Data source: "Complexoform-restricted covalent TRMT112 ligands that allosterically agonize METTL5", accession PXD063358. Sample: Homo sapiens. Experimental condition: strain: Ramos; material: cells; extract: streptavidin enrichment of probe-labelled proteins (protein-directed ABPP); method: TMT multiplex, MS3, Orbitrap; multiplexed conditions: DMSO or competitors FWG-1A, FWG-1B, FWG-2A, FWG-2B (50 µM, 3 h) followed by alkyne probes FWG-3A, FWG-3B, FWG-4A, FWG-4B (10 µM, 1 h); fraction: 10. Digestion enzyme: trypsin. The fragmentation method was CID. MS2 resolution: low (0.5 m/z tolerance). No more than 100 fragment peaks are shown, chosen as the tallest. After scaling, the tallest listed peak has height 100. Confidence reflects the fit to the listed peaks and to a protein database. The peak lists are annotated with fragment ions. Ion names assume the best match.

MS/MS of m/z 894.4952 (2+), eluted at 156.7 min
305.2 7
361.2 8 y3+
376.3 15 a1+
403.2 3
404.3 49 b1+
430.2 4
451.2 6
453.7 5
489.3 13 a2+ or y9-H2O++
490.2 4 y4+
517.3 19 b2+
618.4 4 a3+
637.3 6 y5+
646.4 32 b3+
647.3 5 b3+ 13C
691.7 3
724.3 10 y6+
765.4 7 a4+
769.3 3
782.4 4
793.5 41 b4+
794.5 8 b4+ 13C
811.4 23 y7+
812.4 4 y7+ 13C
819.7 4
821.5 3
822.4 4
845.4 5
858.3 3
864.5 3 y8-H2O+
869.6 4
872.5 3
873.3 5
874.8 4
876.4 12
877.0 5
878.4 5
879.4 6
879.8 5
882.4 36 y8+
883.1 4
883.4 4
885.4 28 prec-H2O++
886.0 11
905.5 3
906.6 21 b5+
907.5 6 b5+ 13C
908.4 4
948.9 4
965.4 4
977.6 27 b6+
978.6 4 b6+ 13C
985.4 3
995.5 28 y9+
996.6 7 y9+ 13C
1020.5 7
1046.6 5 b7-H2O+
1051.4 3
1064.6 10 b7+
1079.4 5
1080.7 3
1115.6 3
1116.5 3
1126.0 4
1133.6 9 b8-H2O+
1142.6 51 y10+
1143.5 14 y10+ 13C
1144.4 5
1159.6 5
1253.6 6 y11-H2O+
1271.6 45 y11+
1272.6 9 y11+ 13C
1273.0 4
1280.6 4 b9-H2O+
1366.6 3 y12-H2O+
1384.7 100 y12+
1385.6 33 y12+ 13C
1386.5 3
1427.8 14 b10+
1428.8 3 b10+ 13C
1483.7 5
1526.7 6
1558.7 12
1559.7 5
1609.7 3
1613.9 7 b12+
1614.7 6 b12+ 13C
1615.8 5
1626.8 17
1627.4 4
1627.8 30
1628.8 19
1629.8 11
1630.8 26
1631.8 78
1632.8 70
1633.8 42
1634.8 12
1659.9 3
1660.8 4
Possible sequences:
1. [TMTpro]-VLEFLASSFEVSR	99%
PTMs: a TMTpro tag on the N-terminus
Formula: C76[13C]7H131N17[15N]2O24
Theoretical neutral mass: 1786.9790 Da
Backbone bonds with an ion: 11 of 12
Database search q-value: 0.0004
Source protein: Periodic tryptophan protein 2 homolog (PWP2, Q15269)
Organism: Homo sapiens
Observed mass: 1786.976 Da
Residues the ladder does not order: V11-S12